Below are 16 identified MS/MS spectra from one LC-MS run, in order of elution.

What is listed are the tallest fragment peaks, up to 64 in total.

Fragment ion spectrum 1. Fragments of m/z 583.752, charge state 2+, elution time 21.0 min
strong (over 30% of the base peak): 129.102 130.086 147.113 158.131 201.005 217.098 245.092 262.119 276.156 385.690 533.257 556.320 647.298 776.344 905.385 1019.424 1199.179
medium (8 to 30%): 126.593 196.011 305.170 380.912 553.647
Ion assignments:
| m/z | ion |
|---|---|
| 147.113 | y1+ |
| 276.156 | y2+ |
| 533.257 | y4+ |
| 647.298 | y5+ |
| 776.344 | y6+ |
| 905.385 | y7+ |
| 1019.424 | y8+ |
| 262.119 | b2+ |
| 129.102 | y1-H2O+ |
| 130.086 | y1-NH3+ |
| 245.092 | b2-NH3+ |
Best candidate: FNEENQEEK
Match probability: 99%
Other contenders: none
Intensity explained: 61%

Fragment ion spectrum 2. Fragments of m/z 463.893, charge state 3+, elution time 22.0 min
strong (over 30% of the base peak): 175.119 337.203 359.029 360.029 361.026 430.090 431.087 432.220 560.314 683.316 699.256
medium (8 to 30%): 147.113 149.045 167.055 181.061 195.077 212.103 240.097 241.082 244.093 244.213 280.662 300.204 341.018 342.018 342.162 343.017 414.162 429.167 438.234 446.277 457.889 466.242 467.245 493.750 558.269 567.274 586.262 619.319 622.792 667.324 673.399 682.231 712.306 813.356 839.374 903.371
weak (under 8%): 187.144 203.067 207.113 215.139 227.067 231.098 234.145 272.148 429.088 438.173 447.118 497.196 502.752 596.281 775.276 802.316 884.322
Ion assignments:
| m/z | ion |
|---|---|
| 175.119 | y1+ |
| 432.220 | y4+ |
| 560.314 | y5+ |
| 280.662 | y5++ |
| 673.399 | y6+ |
| 337.203 | y6++ |
| 438.234 | y8++ |
| 502.752 | y9++ |
| 567.274 | y10++ |
| 272.148 | y5-NH3++ |
| 493.750 | y9-H2O++ |
| 558.269 | y10-H2O++ |
| 622.792 | y11-NH3++ |
| 240.097 | b2-NH3+ |
| 497.196 | b4-H2O+ |
| 699.256 | b6-H2O+ |
| 457.889 | prec-H2O+++ |
Best candidate: QQEESDIKGAER
Match probability: 99%
Other contenders: none
Intensity explained: 34%

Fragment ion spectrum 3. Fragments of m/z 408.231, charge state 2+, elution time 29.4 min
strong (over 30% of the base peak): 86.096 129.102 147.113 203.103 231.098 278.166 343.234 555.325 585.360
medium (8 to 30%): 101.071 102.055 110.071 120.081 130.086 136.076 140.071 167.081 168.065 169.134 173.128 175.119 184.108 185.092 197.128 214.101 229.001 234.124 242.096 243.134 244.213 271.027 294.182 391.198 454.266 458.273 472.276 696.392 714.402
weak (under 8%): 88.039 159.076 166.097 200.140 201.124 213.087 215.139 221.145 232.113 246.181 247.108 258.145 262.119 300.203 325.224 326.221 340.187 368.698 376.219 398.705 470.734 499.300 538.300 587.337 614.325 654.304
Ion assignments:
| m/z | ion |
|---|---|
| 147.113 | y1+ |
| 246.181 | y2+ |
| 343.234 | y3+ |
| 472.276 | y4+ |
| 585.360 | y5+ |
| 714.402 | y6+ |
| 231.098 | b2+ |
| 129.102 | y1-H2O+ |
| 130.086 | y1-NH3+ |
| 325.224 | y3-H2O+ |
| 454.266 | y4-H2O+ |
| 696.392 | y6-H2O+ |
| 213.087 | b2-H2O+ |
| 203.103 | a2+ |
| 169.134 | int(PV-CO) |
| 197.128 | int(PV) |
| 215.139 | int(EI-CO) |
| 243.134 | int(EI) |
| 340.187 | int(IEP) |
| 86.096 | immonium L/I |
| 102.055 | immonium E |
Best candidate: TEIEPVK
Match probability: 99%
Other contenders: none
Intensity explained: 54%

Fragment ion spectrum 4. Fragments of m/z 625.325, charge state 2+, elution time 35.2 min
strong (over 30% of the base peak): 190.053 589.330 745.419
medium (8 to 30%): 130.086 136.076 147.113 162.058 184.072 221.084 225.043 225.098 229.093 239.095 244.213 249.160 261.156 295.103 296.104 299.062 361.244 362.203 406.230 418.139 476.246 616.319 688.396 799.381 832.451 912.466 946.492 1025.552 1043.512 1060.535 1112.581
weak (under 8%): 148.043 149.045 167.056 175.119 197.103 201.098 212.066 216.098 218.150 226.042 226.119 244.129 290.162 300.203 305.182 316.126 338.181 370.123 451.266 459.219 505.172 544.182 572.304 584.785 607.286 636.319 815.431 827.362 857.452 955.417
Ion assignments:
| m/z | ion |
|---|---|
| 147.113 | y1+ |
| 218.150 | y2+ |
| 305.182 | y3+ |
| 406.230 | y4+ |
| 636.319 | y6+ |
| 799.381 | y7+ |
| 912.466 | y8+ |
| 1025.552 | y9+ |
| 1112.581 | y10+ |
| 225.098 | b2+ |
| 338.181 | b3+ |
| 451.266 | b4+ |
| 130.086 | y1-NH3+ |
| 197.103 | a2+ |
| 616.319 | prec-H2O++ |
| 136.076 | immonium Y |
Best candidate: HSLIYTETSAK
Match probability: 99%
Other contenders: none
Intensity explained: 23%

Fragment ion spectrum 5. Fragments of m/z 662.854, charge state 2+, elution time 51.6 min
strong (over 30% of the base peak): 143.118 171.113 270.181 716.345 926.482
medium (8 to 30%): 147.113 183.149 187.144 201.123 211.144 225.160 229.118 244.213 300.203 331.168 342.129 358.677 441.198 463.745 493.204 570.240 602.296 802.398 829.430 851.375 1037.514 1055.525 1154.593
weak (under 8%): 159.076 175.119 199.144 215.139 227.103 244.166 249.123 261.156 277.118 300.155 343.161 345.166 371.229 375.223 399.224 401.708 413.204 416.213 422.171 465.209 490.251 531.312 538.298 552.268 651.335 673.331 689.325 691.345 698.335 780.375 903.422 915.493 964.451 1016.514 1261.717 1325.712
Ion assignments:
| m/z | ion |
|---|---|
| 147.113 | y1+ |
| 375.223 | y3+ |
| 490.251 | y4+ |
| 716.345 | y6+ |
| 358.677 | y6++ |
| 829.430 | y7+ |
| 926.482 | y8+ |
| 463.745 | y8++ |
| 1055.525 | y9+ |
| 1154.593 | y10+ |
| 171.113 | b2+ |
| 270.181 | b3+ |
| 399.224 | b4+ |
| 698.335 | y6-H2O+ |
| 1037.514 | y9-H2O+ |
| 143.118 | a2+ |
| 371.229 | a4+ |
| 183.149 | int(PL-CO) |
| 199.144 | int(VV) |
| 201.123 | int(VE-CO) |
| 211.144 | int(PL) |
| 227.103 | int(EP) |
| 229.118 | int(VE) |
| 342.129 | int(PED) |
| 441.198 | int(PEDV) |
| 552.268 | int(PLPED) |
| 570.240 | int(PEDVE) |
| 651.335 | int(PLPEDV) |
Best candidate: AVVEPLPEDVEK
Match probability: 99%
Other contenders: none
Intensity explained: 72%

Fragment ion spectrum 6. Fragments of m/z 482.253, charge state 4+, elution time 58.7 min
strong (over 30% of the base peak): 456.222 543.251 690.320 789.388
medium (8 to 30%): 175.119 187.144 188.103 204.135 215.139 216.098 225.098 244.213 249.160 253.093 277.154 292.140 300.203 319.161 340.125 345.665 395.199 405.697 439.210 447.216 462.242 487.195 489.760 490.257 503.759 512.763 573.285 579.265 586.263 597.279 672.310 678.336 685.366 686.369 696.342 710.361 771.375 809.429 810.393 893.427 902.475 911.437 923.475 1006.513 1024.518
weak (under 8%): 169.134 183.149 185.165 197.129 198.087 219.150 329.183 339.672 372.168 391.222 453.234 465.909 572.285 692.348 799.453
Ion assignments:
| m/z | ion |
|---|---|
| 204.135 | y2+ |
| 319.161 | y3+ |
| 456.222 | y4+ |
| 543.251 | y5+ |
| 690.320 | y6+ |
| 345.665 | y6++ |
| 789.388 | y7+ |
| 395.199 | y7++ |
| 902.475 | y8+ |
| 710.361 | b7+ |
| 809.429 | b8+ |
| 923.475 | b9+ |
| 462.242 | b9++ |
| 1024.518 | b10+ |
| 512.763 | b10++ |
| 672.310 | y6-H2O+ |
| 771.375 | y7-H2O+ |
| 692.348 | b7-H2O+ |
| 453.234 | b9-H2O++ |
| 1006.513 | b10-H2O+ |
| 503.759 | b10-H2O++ |
| 183.149 | a2+ |
| 187.144 | int(TI-CO) |
| 188.103 | int(NT-CO) |
| 197.129 | int(TI-H2O) |
| 198.087 | int(NT-H2O) |
| 215.139 | int(TI) |
| 216.098 | int(NT) |
| 225.098 | int(SH) |
| 253.093 | int(HD) |
| 292.140 | int(PGH) |
| 329.183 | int(NTI) |
| 340.125 | int(SHD) |
| 372.168 | int(FSH) |
| 439.210 | int(PGHF) |
| 487.195 | int(FSHD) |
| 597.279 | int(PGHFGT) |
Best candidate: LPGHFGTVNTIVFSHDGK
Match probability: 99%
Other contenders: none
Intensity explained: 64%

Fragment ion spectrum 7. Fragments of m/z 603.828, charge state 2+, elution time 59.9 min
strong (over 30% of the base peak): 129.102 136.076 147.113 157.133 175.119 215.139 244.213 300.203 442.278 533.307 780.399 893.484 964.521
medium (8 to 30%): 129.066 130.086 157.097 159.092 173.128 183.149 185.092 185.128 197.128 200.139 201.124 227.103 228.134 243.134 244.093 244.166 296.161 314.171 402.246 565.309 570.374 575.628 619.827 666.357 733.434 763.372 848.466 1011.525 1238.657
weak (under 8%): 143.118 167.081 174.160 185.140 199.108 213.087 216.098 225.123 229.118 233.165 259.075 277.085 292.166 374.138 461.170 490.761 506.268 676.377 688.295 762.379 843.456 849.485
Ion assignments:
| m/z | ion |
|---|---|
| 175.119 | y1+ |
| 402.246 | y3+ |
| 565.309 | y4+ |
| 666.357 | y5+ |
| 780.399 | y6+ |
| 893.484 | y7+ |
| 964.521 | y8+ |
| 243.134 | b2+ |
| 314.171 | b3+ |
| 763.372 | y6-NH3+ |
| 225.123 | b2-H2O+ |
| 296.161 | b3-H2O+ |
| 215.139 | a2+ |
| 157.133 | int(IA-CO) |
| 185.128 | int(IA) |
| 200.139 | int(IN-CO) |
| 216.098 | int(NT) |
| 228.134 | int(IN) |
| 136.076 | immonium Y |
Best candidate: EIAINTYLNR
Match probability: 99%
Other contenders: none
Intensity explained: 46%
Another precursor seems to contribute: SPEM(ox)INLYDYKPIGR (3+, m/z 604.64): b2+ 185.092, y4+ 442.278, b4+ 461.170, y5+ 570.374, b6+ 688.295, y6+ 733.434, y7+ 848.466, y8+ 1011.525, y10+ 1238.657

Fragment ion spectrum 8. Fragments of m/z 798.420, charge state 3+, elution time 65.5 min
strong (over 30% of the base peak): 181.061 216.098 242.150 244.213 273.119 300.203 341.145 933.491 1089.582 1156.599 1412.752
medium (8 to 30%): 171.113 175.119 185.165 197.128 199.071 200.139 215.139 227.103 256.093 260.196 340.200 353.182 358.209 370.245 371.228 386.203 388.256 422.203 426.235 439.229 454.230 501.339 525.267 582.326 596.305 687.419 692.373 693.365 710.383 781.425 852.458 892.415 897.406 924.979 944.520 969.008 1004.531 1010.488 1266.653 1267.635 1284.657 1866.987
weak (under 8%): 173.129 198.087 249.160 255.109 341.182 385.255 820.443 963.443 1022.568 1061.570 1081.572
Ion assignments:
| m/z | ion |
|---|---|
| 260.196 | y2+ |
| 388.256 | y3+ |
| 501.339 | y4+ |
| 687.419 | y5+ |
| 944.520 | y7+ |
| 1156.599 | y9+ |
| 1284.657 | y10+ |
| 1412.752 | y11+ |
| 820.443 | y13++ |
| 933.491 | y15++ |
| 969.008 | y16++ |
| 1004.531 | y17++ |
| 1089.582 | y19++ |
| 216.098 | b2+ |
| 273.119 | b3+ |
| 386.203 | b4+ |
| 370.245 | y3-H2O+ |
| 371.228 | y3-NH3+ |
| 1266.653 | y10-H2O+ |
| 1267.635 | y10-NH3+ |
| 924.979 | y15-NH3++ |
| 198.087 | b2-H2O+ |
| 199.071 | b2-NH3+ |
| 255.109 | b3-H2O+ |
| 256.093 | b3-NH3+ |
| 439.229 | b5-H2O+ |
| 358.209 | a4+ |
| 171.113 | int(GL) |
| 227.103 | int(PE) |
| 242.150 | int(LQ) |
| 341.145 | int(PEN) |
| 454.230 | int(PENI) |
| 582.326 | int(PENIK) |
| 710.383 | int(PENIKQ) |
Best candidate: SQGLAAPENIKQPDEQWLQIK
Match probability: 99%
Other contenders: none
Intensity explained: 67%

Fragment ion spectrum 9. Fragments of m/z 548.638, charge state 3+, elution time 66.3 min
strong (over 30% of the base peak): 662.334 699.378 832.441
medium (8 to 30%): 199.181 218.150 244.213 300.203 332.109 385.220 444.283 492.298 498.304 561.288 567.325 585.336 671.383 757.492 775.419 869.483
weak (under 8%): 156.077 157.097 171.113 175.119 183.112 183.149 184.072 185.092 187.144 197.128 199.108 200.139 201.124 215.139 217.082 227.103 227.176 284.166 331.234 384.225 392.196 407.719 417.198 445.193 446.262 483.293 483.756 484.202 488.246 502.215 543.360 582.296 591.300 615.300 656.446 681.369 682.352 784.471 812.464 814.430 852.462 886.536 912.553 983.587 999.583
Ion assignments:
| m/z | ion |
|---|---|
| 218.150 | y2+ |
| 331.234 | y3+ |
| 446.262 | y4+ |
| 561.288 | y5+ |
| 662.334 | y6+ |
| 775.419 | y7+ |
| 832.441 | y8+ |
| 385.220 | b3+ |
| 498.304 | b4+ |
| 585.336 | b5+ |
| 699.378 | b6+ |
| 812.464 | b7+ |
| 869.483 | b8+ |
| 200.139 | y2-H2O+ |
| 201.124 | y2-NH3+ |
| 814.430 | y8-H2O+ |
| 407.719 | y8-H2O++ |
| 567.325 | b5-H2O+ |
| 284.166 | b5-H2O++ |
| 681.369 | b6-H2O+ |
| 682.352 | b6-NH3+ |
| 852.462 | b8-NH3+ |
| 671.383 | a6+ |
| 784.471 | a7+ |
| 171.113 | int(IG) |
| 187.144 | int(LT-CO) |
| 197.128 | int(LT-H2O) |
| 215.139 | int(LT) |
| 217.082 | int(TD) |
| 332.109 | int(TDD) |
| 445.193 | int(LTDD) |
Best candidate: RIDLSNIGLTDDIAK
Match probability: 99%
Other contenders: none
Intensity explained: 68%

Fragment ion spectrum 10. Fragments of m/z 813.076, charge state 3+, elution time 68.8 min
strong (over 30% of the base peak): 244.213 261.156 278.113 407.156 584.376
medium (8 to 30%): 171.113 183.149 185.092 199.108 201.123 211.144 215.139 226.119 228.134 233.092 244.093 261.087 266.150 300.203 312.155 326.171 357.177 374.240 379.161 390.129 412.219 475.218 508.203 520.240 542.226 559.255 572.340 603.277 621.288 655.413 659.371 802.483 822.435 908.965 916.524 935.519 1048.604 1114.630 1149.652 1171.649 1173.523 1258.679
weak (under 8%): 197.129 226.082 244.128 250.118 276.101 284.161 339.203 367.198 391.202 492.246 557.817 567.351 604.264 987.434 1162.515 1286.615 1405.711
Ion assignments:
| m/z | ion |
|---|---|
| 261.156 | y2+ |
| 374.240 | y3+ |
| 584.376 | y5+ |
| 655.413 | y6+ |
| 802.483 | y7+ |
| 916.524 | y8+ |
| 1114.630 | y10+ |
| 557.817 | y10++ |
| 1171.649 | y11+ |
| 1258.679 | y12+ |
| 1405.711 | y13+ |
| 908.965 | y17++ |
| 278.113 | b2+ |
| 407.156 | b3+ |
| 520.240 | b4+ |
| 621.288 | b5+ |
| 244.128 | y2-NH3+ |
| 567.351 | y5-NH3+ |
| 261.087 | b2-NH3+ |
| 390.129 | b3-NH3+ |
| 603.277 | b5-H2O+ |
| 604.264 | b5-NH3+ |
| 1162.515 | b10-NH3+ |
| 250.118 | a2+ |
| 379.161 | a3+ |
| 492.246 | a4+ |
| 171.113 | int(TP-CO) |
| 183.149 | int(PL-CO) |
| 185.092 | int(PS) |
| 197.129 | int(IT-H2O) |
| 199.108 | int(TP) |
| 211.144 | int(PL) |
| 215.139 | int(IT) |
| 226.082 | int(NE-H2O) |
| 228.134 | int(VQ) |
| 244.093 | int(NE) |
| 266.150 | int(PSV-H2O) |
| 276.101 | int(QM(ox)) |
| 284.161 | int(PSV) |
| 357.177 | int(NEI) |
| 412.219 | int(PSVQ) |
| 559.255 | int(PSVQM(ox)) |
Best candidate: YNEITPSVQM(ox)SGPTNFAPLINK
Match probability: 99%
Other contenders: none
Intensity explained: 72%

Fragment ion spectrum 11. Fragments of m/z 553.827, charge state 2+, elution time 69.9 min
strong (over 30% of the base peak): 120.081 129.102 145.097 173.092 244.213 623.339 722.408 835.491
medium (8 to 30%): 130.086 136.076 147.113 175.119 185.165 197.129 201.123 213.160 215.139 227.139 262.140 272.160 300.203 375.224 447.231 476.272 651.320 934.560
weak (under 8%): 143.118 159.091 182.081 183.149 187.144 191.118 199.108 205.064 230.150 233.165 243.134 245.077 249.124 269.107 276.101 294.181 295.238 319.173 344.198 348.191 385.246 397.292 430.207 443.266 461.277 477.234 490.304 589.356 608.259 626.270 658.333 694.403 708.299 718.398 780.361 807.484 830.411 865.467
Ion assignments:
| m/z | ion |
|---|---|
| 147.113 | y1+ |
| 262.140 | y2+ |
| 375.224 | y3+ |
| 476.272 | y4+ |
| 623.339 | y5+ |
| 722.408 | y6+ |
| 835.491 | y7+ |
| 934.560 | y8+ |
| 173.092 | b2+ |
| 272.160 | b3+ |
| 385.246 | b4+ |
| 129.102 | y1-H2O+ |
| 130.086 | y1-NH3+ |
| 145.097 | a2+ |
| 185.165 | int(VL-CO) |
| 187.144 | int(TL-CO) |
| 197.129 | int(TL-H2O) |
| 213.160 | int(VL) |
| 215.139 | int(TL) |
| 249.124 | int(FT) |
| 348.191 | int(VFT) |
| 461.277 | int(LVFT) |
| 477.234 | int(FTLD) |
| 120.081 | immonium F |
Best candidate: TAVLVFTLDK
Match probability: 99%
Other contenders: none
Intensity explained: 68%

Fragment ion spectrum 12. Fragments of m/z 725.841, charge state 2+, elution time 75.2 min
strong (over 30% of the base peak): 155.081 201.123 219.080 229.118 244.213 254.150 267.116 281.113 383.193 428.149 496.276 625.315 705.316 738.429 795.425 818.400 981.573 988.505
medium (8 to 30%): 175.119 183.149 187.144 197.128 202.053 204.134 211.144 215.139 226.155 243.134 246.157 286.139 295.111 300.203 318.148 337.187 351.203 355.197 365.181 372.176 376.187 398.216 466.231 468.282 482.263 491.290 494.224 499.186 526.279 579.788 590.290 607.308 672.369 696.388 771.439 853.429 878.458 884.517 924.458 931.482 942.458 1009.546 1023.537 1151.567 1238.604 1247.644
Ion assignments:
| m/z | ion |
|---|---|
| 281.113 | y2+ |
| 428.149 | y3+ |
| 499.186 | y4+ |
| 229.118 | b2+ |
| 383.193 | b4+ |
| 482.263 | b5+ |
| 853.429 | b8+ |
| 1023.537 | b10+ |
| 365.181 | b4-H2O+ |
| 201.123 | a2+ |
| 355.197 | a4+ |
| 254.150 | int(PGV) |
| 286.139 | int(GVE) |
| 318.148 | int(VAM(ox)) |
| 372.176 | int(ELE) |
| 496.276 | int(PGVEL) |
| 625.315 | int(PGVELE) |
Best candidate: VEPGVELEVAM(ox)FD
Match probability: 99%
Other contenders: none
Intensity explained: 37%
Another precursor seems to contribute: HFGALVLTTSYGILDNTEAR (3+, m/z 726.71): y1+ 175.119, y2+ 246.157, b5+ 526.279, y5+ 590.290, y6+ 705.316, b7+ 738.429, y7+ 818.400, y8+ 931.482, y9+ 988.505, y10+ 1151.567, y11+ 1238.604, b12+ 1247.644

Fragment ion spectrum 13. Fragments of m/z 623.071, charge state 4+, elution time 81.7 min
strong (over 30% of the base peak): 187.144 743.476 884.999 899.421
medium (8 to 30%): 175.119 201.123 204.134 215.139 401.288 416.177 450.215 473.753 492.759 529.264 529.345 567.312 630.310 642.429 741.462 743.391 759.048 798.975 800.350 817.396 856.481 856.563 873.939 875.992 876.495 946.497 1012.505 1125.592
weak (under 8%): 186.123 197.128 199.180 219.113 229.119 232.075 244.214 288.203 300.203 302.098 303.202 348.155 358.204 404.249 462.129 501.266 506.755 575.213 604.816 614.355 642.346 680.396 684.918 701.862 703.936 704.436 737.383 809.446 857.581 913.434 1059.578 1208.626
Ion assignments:
| m/z | ion |
|---|---|
| 204.134 | y2+ |
| 303.202 | y3+ |
| 404.249 | y4+ |
| 567.312 | y5+ |
| 680.396 | y6+ |
| 809.446 | y7+ |
| 946.497 | y8+ |
| 473.753 | y8++ |
| 1059.578 | y9+ |
| 701.862 | y12++ |
| 737.383 | y13++ |
| 817.396 | y14++ |
| 873.939 | y15++ |
| 759.048 | y20+++ |
| 215.139 | b2+ |
| 630.310 | b6+ |
| 743.391 | b7+ |
| 856.481 | b8+ |
| 186.123 | y2-H2O+ |
| 197.128 | b2-H2O+ |
| 187.144 | a2+ |
| 302.098 | int(ADD) |
| 416.177 | int(GDKD) |
| 462.129 | int(C(cam)ADD) |
Best candidate: TLGDKDIIC(cam)ADDLIHEIYTVGK
Match probability: 99%
Other contenders: none
Intensity explained: 41%
Another precursor seems to contribute: VGDDLRQDILTLQILR (3+, m/z 623.36): y1+ 175.119, y2+ 288.203, y3+ 401.288, y4+ 529.345, y5+ 642.429, y6+ 743.476, y7+ 856.563, b8+ 899.421, b9+ 1012.505, b10+ 1125.592

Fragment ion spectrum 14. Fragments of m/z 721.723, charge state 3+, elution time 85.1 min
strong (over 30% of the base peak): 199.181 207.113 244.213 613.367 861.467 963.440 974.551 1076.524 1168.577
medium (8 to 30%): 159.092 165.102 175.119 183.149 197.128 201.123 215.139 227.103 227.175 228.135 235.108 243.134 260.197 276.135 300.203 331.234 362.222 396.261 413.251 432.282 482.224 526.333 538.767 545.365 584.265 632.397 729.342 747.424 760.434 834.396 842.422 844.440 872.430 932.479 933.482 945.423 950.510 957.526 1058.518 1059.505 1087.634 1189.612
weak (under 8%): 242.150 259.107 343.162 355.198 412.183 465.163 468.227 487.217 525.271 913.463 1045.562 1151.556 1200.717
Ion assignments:
| m/z | ion |
|---|---|
| 260.197 | y2+ |
| 331.234 | y3+ |
| 432.282 | y4+ |
| 545.365 | y5+ |
| 632.397 | y6+ |
| 747.424 | y7+ |
| 861.467 | y8+ |
| 974.551 | y9+ |
| 1087.634 | y10+ |
| 1200.717 | y11+ |
| 235.108 | b2+ |
| 465.163 | b4+ |
| 834.396 | b7+ |
| 963.440 | b8+ |
| 482.224 | b8++ |
| 1076.524 | b9+ |
| 538.767 | b9++ |
| 1189.612 | b10+ |
| 844.440 | y8-NH3+ |
| 957.526 | y9-NH3+ |
| 945.423 | b8-H2O+ |
| 1058.518 | b9-H2O+ |
| 1059.505 | b9-NH3+ |
| 207.113 | a2+ |
| 197.128 | int(LT-H2O) |
| 199.181 | int(LI-CO) |
| 201.123 | int(SL) |
| 215.139 | int(LT) |
| 227.175 | int(LI) |
| 228.135 | int(LN) |
| 242.150 | int(QL) |
| 243.134 | int(LE) |
| 343.162 | int(LND) |
| 487.217 | int(DDKQ) |
Best candidate: YADDKQLELILNDSLTALK
Match probability: 99%
Other contenders: none
Intensity explained: 63%

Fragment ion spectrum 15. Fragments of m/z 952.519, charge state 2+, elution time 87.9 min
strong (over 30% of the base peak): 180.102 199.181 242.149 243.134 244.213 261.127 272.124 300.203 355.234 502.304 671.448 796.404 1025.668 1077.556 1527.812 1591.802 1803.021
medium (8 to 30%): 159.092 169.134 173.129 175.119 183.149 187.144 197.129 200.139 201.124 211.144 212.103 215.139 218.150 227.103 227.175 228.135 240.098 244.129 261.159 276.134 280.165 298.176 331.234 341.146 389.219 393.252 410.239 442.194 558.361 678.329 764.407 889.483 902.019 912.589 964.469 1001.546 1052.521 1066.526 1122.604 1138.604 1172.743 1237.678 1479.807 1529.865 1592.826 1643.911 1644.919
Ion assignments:
| m/z | ion |
|---|---|
| 218.150 | y2+ |
| 331.234 | y3+ |
| 558.361 | y5+ |
| 671.448 | y6+ |
| 912.589 | y8+ |
| 1025.668 | y9+ |
| 1172.743 | y10+ |
| 1529.865 | y13+ |
| 1643.911 | y14+ |
| 261.127 | b2+ |
| 200.139 | y2-H2O+ |
| 201.124 | y2-NH3+ |
| 197.129 | b2-CH4SO+ |
| 1644.919 | y14+ 13C |
Best candidate: IM(ox)NNDQFIQIINIIAK
Match probability: 99%
Other contenders: none
Intensity explained: 21%

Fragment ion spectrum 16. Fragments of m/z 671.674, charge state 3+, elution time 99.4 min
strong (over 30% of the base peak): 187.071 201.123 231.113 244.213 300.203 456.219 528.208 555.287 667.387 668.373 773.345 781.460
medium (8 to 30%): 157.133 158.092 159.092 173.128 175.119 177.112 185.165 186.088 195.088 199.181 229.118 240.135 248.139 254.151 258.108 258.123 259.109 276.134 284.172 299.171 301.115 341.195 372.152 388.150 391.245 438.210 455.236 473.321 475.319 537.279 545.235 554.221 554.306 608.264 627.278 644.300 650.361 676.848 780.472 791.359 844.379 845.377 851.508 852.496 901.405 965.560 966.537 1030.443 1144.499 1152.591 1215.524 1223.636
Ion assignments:
| m/z | ion |
|---|---|
| 284.172 | y2+ |
| 341.195 | y3+ |
| 455.236 | y4+ |
| 554.306 | y5+ |
| 667.387 | y6+ |
| 780.472 | y7+ |
| 851.508 | y8+ |
| 965.560 | y9+ |
| 276.134 | b2+ |
| 791.359 | b7+ |
| 438.210 | y4-NH3+ |
| 537.279 | y5-NH3+ |
| 650.361 | y6-NH3+ |
| 258.123 | b2-H2O+ |
| 259.109 | b2-NH3+ |
| 388.150 | b3-NH3+ |
| 545.235 | b5-H2O+ |
| 644.300 | b6-H2O+ |
| 773.345 | b7-H2O+ |
| 844.379 | b8-H2O+ |
| 845.377 | b8-NH3+ |
| 901.405 | b9-H2O+ |
| 1030.443 | b10-H2O+ |
| 1144.499 | b11-H2O+ |
| 1215.524 | b12-H2O+ |
| 248.139 | a2+ |
| 258.108 | int(EAG) |
| 299.171 | int(NAI) |
| 301.115 | int(GEN) |
| 372.152 | int(AGEN) |
Best candidate: QFEGTVEAGENAIIVNGHK
Match probability: 99%
Other contenders: none
Intensity explained: 38%

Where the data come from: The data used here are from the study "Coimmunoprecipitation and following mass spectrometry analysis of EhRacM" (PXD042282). The biological source of the sample is Entamoeba histolytica HM-1:IMSS. Digestion was done with trypsin. Analysis was carried out on Orbitrap Fusion Lumos.